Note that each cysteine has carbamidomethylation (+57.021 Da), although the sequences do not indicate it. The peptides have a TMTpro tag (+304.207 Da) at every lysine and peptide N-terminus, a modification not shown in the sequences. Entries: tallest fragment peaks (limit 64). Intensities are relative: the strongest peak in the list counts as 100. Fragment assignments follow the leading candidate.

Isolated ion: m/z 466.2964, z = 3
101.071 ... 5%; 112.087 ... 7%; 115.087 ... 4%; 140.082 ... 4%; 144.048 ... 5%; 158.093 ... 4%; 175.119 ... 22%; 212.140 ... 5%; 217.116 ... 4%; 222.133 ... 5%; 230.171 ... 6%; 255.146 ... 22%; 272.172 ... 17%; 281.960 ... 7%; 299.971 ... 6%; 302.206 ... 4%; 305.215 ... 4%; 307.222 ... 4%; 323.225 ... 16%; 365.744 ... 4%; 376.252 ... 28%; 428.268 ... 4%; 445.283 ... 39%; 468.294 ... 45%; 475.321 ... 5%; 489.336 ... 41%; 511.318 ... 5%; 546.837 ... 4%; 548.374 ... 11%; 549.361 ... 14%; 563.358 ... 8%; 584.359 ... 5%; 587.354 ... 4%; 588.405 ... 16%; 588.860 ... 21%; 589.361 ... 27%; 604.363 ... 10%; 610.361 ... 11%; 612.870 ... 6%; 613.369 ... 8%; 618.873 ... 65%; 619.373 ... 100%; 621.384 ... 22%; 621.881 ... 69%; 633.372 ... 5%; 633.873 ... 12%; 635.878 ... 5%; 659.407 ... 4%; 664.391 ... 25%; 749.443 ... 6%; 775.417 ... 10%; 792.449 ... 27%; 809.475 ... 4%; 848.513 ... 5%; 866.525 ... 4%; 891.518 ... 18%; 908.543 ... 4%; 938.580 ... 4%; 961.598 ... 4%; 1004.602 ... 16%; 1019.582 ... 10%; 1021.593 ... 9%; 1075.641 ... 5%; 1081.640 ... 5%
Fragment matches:
175.119: y1 +R
272.172: y2 +P
468.294: y4 +PV
809.475: y7 +QGR
908.543: y8 +V
511.318: y9^2+ +L
376.252: b1 +A
489.336: b2 +L
588.405: b3 +V
563.358: b8^2+
158.093: y1-NH3
255.146: y2-NH3
664.391: y6-NH3
792.449: y7-NH3
891.518: y8-NH3
1004.602: y9-NH3
101.071: imm. Q
112.087: imm. R-NH3
305.215: whole tag
Proposed peptides: {"ALVQGRPVPR": "very high"}
Modified residues: only the fixed ones
Monoisotopic mass: 1395.8635 Da
Mass error: +2.8 ppm
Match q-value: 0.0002
Species: Mus musculus
Precursor neutral mass: 1395.867 Da
Stretches of unproven order: Q4-R6, P7-V8

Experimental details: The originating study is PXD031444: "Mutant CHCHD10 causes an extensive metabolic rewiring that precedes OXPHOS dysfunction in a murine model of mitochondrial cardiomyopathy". The origin of the sample is Mus musculus. Sample conditions: material: heart. enzyme=trypsin. The instrument in this experiment was Orbitrap Fusion Lumos; ions were fragmented by HCD.